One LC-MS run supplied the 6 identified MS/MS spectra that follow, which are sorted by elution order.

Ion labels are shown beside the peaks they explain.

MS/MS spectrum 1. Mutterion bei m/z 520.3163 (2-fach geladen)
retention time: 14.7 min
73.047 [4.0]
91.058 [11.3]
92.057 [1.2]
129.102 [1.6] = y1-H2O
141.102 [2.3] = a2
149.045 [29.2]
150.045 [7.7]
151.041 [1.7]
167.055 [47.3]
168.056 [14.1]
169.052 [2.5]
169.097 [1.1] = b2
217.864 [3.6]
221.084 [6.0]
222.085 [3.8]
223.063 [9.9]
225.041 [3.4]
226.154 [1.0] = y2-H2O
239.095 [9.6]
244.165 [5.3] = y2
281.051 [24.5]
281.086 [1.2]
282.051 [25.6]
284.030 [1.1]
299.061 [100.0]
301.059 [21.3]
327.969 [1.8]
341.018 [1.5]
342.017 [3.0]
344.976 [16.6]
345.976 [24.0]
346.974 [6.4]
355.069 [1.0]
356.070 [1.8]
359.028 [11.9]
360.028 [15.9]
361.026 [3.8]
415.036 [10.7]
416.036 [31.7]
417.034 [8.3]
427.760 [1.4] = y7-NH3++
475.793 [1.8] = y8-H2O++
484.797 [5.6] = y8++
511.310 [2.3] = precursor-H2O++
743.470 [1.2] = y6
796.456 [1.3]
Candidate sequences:
* APQKDKKPK - 0.90
Elemental formula: C46H82N14O13 | Error: -0.5 ppm | Bond coverage: 4 of 8 | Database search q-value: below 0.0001 | Order not fixed by the main ion series: K4-K7, P8-K9

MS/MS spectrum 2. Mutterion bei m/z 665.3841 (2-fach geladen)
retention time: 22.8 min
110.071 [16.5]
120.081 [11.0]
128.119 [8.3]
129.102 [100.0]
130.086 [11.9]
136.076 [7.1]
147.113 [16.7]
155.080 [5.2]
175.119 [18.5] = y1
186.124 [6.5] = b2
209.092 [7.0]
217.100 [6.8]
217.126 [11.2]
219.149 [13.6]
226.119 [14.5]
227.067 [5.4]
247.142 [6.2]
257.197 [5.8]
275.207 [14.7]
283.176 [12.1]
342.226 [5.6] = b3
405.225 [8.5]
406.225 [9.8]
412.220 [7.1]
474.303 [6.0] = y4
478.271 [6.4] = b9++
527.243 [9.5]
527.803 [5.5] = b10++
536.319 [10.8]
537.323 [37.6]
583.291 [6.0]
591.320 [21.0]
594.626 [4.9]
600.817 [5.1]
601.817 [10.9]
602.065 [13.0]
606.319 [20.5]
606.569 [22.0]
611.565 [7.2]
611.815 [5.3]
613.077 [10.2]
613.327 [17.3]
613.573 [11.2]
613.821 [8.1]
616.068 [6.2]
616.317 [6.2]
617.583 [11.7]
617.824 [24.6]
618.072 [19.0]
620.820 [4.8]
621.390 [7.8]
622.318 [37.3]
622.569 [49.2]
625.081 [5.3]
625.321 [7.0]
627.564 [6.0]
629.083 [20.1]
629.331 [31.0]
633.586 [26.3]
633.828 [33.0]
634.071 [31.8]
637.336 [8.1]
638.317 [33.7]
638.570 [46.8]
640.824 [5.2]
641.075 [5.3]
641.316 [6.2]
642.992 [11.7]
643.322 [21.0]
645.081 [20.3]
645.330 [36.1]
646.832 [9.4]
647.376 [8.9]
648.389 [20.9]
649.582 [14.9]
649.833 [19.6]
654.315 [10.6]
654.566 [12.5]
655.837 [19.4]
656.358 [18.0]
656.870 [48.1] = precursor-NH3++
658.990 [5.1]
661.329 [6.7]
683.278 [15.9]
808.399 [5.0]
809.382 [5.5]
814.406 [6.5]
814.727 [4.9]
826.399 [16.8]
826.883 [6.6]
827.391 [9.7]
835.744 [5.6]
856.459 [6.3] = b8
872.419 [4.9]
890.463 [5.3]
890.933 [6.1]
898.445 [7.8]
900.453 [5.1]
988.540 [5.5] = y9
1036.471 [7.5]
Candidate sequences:
* KGRSAINEVVTR - 0.90
Elemental formula: C55H100N20O18 | Error: +0.9 ppm | Bond coverage: 6 of 11 | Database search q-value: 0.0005 | Order not fixed by the main ion series: K1-G2, S4-E8

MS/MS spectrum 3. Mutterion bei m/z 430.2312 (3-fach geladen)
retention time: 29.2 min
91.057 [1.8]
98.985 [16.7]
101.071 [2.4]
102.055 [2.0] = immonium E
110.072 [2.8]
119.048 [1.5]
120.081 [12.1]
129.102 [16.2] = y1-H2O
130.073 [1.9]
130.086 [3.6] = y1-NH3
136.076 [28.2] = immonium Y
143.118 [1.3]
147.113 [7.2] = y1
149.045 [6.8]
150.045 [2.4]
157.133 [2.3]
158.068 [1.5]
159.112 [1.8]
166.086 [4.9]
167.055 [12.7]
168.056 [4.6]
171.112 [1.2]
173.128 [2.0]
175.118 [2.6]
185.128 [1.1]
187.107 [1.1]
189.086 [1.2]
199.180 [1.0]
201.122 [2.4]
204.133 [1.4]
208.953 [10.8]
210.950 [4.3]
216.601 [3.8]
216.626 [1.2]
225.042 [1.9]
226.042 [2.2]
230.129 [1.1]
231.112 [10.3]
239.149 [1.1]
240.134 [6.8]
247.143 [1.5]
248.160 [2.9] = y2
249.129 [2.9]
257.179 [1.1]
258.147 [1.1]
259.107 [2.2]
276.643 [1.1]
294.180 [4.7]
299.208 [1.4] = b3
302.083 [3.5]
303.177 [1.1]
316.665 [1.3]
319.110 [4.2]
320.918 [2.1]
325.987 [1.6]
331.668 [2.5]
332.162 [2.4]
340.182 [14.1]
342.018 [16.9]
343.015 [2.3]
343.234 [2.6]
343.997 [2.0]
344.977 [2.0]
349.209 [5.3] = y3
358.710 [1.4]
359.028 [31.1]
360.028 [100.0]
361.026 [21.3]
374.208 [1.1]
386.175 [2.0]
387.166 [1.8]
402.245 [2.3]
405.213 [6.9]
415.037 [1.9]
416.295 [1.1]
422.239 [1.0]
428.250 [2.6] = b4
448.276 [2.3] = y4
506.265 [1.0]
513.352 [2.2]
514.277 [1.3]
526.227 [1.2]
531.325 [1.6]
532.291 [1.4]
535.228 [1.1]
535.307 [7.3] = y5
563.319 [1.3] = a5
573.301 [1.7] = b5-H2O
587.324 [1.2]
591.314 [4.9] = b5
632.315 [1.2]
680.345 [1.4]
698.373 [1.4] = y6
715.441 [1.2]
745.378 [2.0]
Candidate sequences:
* KAVEYYSVTTK - 0.90
Elemental formula: C59H93N13O19 | Error: +0.5 ppm | Bond coverage: 8 of 10 | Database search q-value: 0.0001 | Order not fixed by the main ion series: K1-V3

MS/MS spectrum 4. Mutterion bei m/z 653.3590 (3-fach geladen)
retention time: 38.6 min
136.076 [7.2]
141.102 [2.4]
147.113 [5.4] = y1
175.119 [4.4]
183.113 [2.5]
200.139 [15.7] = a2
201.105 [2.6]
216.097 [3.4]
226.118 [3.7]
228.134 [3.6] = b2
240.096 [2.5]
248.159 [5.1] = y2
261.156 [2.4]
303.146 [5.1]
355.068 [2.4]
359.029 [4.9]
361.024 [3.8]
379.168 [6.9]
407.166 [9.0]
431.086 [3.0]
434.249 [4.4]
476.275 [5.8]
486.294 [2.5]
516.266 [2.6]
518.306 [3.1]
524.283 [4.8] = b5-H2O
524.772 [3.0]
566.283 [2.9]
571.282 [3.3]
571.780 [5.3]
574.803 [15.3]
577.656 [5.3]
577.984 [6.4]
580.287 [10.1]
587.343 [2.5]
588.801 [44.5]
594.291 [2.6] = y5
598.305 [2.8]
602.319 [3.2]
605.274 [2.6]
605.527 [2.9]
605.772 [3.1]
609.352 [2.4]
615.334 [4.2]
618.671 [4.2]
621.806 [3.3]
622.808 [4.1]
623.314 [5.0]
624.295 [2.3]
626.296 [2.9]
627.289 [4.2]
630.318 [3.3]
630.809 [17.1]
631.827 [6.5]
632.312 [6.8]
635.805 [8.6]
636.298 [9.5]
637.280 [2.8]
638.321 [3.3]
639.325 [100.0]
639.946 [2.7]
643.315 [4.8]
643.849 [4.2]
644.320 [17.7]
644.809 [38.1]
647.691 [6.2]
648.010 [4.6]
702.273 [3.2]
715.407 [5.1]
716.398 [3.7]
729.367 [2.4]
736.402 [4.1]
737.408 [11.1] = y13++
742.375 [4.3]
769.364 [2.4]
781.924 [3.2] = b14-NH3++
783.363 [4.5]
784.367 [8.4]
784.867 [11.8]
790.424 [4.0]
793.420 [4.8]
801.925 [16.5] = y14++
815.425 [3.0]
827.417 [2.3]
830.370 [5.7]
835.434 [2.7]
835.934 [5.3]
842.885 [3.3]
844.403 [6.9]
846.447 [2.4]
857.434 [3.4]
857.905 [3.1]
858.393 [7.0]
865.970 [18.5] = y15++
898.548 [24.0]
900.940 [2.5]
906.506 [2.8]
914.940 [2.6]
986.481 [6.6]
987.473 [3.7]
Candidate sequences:
* NLKEGGHRVLIFSQMTK - 0.90
Elemental formula: C86H144N26O24S | Error: -0.8 ppm | Bond coverage: 6 of 16 | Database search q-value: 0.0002 | Order not fixed by the main ion series: N1-L2, G5-F12, S13-M15

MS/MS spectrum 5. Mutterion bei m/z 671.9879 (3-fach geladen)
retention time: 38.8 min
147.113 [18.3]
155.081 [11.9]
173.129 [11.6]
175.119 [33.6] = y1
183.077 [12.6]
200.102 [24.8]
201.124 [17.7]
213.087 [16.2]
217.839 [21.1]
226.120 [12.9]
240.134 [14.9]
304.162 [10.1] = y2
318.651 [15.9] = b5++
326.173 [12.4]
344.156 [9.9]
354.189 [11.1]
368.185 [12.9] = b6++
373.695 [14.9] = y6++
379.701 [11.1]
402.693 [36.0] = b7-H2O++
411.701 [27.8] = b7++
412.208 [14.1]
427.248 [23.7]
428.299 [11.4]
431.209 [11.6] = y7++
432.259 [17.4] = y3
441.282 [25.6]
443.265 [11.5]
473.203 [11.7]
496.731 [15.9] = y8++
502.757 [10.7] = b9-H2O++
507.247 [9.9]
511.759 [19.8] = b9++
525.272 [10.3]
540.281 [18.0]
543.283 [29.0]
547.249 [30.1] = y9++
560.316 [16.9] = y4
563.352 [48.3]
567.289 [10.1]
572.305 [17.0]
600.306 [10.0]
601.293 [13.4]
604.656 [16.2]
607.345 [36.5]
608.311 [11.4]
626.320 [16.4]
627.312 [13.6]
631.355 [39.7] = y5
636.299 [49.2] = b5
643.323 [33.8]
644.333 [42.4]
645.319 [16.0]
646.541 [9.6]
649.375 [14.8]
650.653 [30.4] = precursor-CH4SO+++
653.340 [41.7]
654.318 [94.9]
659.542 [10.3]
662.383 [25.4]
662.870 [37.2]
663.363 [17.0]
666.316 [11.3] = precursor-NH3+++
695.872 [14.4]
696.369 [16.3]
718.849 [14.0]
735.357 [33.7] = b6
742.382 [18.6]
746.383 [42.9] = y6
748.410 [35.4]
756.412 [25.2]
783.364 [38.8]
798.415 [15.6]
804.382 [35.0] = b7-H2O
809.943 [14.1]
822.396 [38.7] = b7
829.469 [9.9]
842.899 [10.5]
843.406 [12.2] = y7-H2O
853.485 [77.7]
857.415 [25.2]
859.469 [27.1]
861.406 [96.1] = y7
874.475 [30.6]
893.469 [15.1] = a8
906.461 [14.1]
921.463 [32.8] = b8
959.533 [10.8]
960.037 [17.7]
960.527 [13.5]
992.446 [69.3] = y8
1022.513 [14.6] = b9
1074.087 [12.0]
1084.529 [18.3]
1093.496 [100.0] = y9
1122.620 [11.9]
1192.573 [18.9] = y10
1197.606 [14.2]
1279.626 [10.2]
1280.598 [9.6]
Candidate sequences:
* M[Oxidation]GRFQVSVTMDDAQKER - 0.99
Elemental formula: C82H136N26O29S2 | Error: +0.5 ppm | Bond coverage: 12 of 16 | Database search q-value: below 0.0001 | Order not fixed by the main ion series: M1-Q5

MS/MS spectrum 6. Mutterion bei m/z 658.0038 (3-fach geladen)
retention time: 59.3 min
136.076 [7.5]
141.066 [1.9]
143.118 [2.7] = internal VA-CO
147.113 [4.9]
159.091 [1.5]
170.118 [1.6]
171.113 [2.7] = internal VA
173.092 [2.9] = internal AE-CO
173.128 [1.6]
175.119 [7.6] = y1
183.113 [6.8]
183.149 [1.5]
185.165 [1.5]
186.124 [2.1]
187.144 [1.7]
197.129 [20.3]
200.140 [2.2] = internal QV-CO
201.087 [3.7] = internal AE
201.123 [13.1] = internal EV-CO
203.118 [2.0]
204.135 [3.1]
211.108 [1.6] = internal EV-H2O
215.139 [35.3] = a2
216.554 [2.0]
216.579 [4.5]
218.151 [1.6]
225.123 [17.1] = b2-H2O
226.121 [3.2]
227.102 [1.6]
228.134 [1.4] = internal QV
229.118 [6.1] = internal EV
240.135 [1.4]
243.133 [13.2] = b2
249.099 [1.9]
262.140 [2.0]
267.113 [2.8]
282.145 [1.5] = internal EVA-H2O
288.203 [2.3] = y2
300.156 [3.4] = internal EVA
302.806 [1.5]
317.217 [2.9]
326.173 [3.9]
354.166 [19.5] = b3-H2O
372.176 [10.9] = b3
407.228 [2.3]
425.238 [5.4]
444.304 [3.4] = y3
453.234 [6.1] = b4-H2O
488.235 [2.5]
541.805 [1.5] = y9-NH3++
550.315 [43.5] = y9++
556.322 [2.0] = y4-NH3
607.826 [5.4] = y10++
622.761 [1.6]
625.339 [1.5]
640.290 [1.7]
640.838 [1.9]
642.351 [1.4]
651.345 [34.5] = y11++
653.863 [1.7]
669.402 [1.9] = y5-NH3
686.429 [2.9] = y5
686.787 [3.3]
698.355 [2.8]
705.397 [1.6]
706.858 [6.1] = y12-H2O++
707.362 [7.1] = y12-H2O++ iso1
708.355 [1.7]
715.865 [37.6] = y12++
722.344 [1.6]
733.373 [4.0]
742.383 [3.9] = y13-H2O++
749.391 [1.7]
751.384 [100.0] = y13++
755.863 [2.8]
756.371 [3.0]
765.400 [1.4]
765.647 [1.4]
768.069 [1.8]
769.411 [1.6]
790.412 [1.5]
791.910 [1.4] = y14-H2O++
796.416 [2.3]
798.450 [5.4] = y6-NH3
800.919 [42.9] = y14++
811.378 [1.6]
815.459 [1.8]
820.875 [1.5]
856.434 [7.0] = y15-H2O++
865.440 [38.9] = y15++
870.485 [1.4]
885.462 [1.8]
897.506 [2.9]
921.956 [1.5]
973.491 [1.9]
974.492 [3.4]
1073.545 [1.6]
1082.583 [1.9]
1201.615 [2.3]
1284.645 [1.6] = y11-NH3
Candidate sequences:
* ELEVAESDGQVELERLR - 0.99
Elemental formula: C82H138N24O32 | Error: -0.7 ppm | Bond coverage: 11 of 16 | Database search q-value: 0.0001 | Order not fixed by the main ion series: E1-L2, G9-E12, L13-E14

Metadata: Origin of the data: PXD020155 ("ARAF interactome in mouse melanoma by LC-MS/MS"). The sample was sourced from Mus musculus. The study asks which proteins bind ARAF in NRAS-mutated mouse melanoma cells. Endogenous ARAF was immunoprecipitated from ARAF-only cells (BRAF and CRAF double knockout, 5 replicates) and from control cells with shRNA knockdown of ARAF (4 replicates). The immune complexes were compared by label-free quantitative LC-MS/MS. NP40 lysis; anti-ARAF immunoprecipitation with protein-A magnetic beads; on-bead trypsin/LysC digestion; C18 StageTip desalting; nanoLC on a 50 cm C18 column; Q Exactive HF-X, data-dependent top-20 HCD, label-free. Enzyme: trypsin. The instrument was Q Exactive HF-X, and the fragmentation method was HCD.